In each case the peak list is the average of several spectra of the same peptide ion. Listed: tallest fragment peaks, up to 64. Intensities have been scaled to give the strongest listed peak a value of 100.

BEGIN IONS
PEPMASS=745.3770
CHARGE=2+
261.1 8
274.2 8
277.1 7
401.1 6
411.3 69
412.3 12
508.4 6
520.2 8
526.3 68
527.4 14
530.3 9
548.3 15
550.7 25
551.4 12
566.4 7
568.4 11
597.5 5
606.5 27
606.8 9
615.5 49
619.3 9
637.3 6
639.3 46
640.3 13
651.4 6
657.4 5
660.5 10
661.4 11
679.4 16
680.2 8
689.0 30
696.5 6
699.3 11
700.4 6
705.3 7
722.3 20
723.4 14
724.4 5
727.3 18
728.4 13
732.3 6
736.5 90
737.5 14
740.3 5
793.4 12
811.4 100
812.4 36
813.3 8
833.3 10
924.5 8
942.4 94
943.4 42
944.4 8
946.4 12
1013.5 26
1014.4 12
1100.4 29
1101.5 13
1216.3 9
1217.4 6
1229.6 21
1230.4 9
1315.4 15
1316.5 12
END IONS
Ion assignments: 274.2 -> y2, 411.3 -> y3, 526.3 -> y4, 639.3 -> y5, 740.3 -> y6, 811.4 -> y7, 942.4 -> y8, 1013.5 -> y9, 1100.4 -> y10, 550.7 -> y10^2, 1229.6 -> y11, 615.5 -> y11^2, 689.0 -> y12^2, 261.1 -> b2, 548.3 -> b5, 679.4 -> b6, 793.4 -> y7-H2O, 924.5 -> y8-H2O, 530.3 -> b5-H2O, 732.3 -> b7-H2O, 833.3 -> b8-H2O, 946.4 -> b9-H2O, 520.2 -> a5, 722.3 -> a7 or y6-H2O, 736.5 -> parent-H2O^2, 412.3 -> y3 isotope, 527.4 -> y4 isotope, 640.3 -> y5 isotope, 812.4 -> y7 isotope, 943.4 -> y8 isotope, 1014.4 -> y9 isotope, 1101.5 -> y10 isotope, 1230.4 -> y11 isotope
Likeliest peptide: IFESAMATLDHVR
Conf.: confident
Mods: none | Calculated mass: 1488.7395 Da | Share of listed intensity explained: 76% | Cleavages seen: 11 of 12 | Protein match: HTH-type transcriptional regulator HexR (hexR, P46118) | Location: 98-110 | Protein's organism: Escherichia coli

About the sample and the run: The biological material was derived from Escherichia coli. Which fragmentation method? CID. Fragment masses are of low resolution, good to about 0.5 m/z.